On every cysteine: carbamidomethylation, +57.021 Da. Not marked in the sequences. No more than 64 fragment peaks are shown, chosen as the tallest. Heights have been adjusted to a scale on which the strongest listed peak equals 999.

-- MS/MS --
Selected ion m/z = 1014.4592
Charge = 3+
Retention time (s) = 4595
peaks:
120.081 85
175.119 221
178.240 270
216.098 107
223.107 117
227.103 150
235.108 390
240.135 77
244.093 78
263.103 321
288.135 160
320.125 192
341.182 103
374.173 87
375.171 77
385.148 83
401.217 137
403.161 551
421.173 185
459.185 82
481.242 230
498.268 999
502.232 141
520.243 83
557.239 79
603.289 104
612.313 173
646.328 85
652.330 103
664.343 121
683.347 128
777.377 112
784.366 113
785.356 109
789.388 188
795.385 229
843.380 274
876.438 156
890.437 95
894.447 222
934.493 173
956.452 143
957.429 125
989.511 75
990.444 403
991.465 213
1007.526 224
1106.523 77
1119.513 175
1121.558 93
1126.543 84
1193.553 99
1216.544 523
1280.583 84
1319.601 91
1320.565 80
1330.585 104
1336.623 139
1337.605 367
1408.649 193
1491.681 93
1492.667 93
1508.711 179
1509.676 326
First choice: ELGVQHMVINTNEMDNPEFCANPPER [0.99]
Molecular formula: C127H197N37O44S3
Monoisotopic mass: 3040.3477 Da
Matched intensity: 43%
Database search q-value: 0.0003
Measured neutral mass: 3040.356 Da
Order not fixed by the main ion series: E1-H6, N10-D15, P17-E18, P24-E25
Annotated peaks: 120.081 (imm(F)); 175.119 (y1); 216.098 (internal NT); 227.103 (internal PE); 244.093 (internal NE); 374.173 (internal PEF); 401.217 (y3); 459.185 (internal NTNE); 481.242 (y4-NH3); 498.268 (y4); 612.313 (y5); 646.328 (b6-H2O); 664.343 (b6); 683.347 (y6); 777.377 (b7-H2O); 795.385 (b7); 843.380 (y7); 876.438 (b8-H2O); 894.447 (b8); 990.444 (y8); 1007.526 (b9); 1216.544 (y10); 1330.585 (y11)

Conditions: This sample is of Moorella thermoacetica ATCC 39073 origin. Recorded for this sample: strain: ATCC 39073. Protease used: trypsin. Which instrument and fragmentation? Orbitrap Fusion Lumos and HCD.